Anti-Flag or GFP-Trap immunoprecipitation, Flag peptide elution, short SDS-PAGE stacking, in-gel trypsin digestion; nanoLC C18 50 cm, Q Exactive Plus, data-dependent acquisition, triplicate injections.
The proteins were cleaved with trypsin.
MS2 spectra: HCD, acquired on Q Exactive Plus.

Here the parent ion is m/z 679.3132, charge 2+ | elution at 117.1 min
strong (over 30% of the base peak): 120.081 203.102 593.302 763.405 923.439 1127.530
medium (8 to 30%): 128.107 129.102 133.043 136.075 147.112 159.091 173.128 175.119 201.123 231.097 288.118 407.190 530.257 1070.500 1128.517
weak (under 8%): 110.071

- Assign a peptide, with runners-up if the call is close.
  TEGFC(cam)GLPSFSR (confident)

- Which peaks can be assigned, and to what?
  {"175.12": "y1", "593.30": "y5", "763.41": "y7", "923.44": "y8", "1070.50": "y9", "1127.53": "y10", "231.10": "b2", "288.12": "b3", "203.10": "a2", "120.08": "immonium F", "133.04": "immonium C(cam)"}

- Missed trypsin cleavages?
  No.

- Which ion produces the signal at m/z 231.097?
  Peak m/z 231.097 -> b2: the first 2 residues (TE), charge 1+.